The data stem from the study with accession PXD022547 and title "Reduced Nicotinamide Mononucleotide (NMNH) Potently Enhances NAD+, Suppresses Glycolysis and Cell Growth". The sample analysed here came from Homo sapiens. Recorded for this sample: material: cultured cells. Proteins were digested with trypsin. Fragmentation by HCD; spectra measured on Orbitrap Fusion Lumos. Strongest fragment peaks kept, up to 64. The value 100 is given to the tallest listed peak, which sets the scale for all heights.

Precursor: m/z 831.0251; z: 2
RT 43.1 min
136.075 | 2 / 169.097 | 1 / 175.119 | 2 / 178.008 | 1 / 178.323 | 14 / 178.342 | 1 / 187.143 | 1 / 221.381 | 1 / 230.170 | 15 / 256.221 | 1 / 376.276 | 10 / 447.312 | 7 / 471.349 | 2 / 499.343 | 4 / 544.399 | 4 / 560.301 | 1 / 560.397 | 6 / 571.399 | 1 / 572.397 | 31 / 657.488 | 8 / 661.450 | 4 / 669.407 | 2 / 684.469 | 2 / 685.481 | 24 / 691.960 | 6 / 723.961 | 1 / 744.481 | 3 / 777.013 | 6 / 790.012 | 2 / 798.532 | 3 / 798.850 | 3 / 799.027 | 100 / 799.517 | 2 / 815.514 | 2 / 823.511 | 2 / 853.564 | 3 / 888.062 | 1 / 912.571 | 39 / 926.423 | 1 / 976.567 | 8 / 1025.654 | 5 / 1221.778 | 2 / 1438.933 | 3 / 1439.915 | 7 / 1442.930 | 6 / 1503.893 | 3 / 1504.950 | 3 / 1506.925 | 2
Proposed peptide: TLK[TMT6plex]IPAM[Oxidation]TIAK[TMT6plex]
ID confidence: secure
Close rivals: none in contention
Modified residues: a TMT 6/10/11-plex tag on K3, oxidation on M7 and a TMT 6/10/11-plex tag on K11; Theoretical neutral mass: 1660.0363 Da; Share of listed intensity explained: 78%; From protein: 60 kDa heat shock protein, mitochondrial (HSPD1, P10809); Taxon: Homo sapiens; Neutral mass: 1660.036 Da; Order taken from the database: T1-L2, P5-A6
Peak annotations:
136.075 | 2 <?> / 169.097 | 1 <?> / 175.119 | 2 <?> / 178.008 | 1 <?> / 178.323 | 14 <?> / 178.342 | 1 <?> / 187.143 | 1 <a2> / 221.381 | 1 <?> / 230.170 | 15 <whole tag> / 256.221 | 1 <?> / 376.276 | 10 <y1> / 447.312 | 7 <y2> / 471.349 | 2 <?> / 499.343 | 4 <?> / 544.399 | 4 <a3> / 560.301 | 1 <?> / 560.397 | 6 <y3> / 571.399 | 1 <?> / 572.397 | 31 <b3> / 657.488 | 8 <a4> / 661.450 | 4 <y4> / 669.407 | 2 <?> / 684.469 | 2 <?> / 685.481 | 24 <b4> / 691.960 | 6 <y9-CH4SO 2+> / 723.961 | 1 <y9 2+> / 744.481 | 3 <y5-CH4SO> / 777.013 | 6 <?> / 790.012 | 2 <?> / 798.532 | 3 <?> / 798.850 | 3 <?> / 799.027 | 100 <p-CH4SO 2+> / 799.517 | 2 <?> / 815.514 | 2 <y6-CH4SO> / 823.511 | 2 <?> / 853.564 | 3 <b6> / 888.062 | 1 <?> / 912.571 | 39 <y7-CH4SO> / 926.423 | 1 <?> / 976.567 | 8 <y7> / 1025.654 | 5 <y8-CH4SO> / 1221.778 | 2 <b10-CH4SO> / 1438.933 | 3 <?> / 1439.915 | 7 <?> / 1442.930 | 6 <?> / 1503.893 | 3 <?> / 1504.950 | 3 <?> / 1506.925 | 2 <?>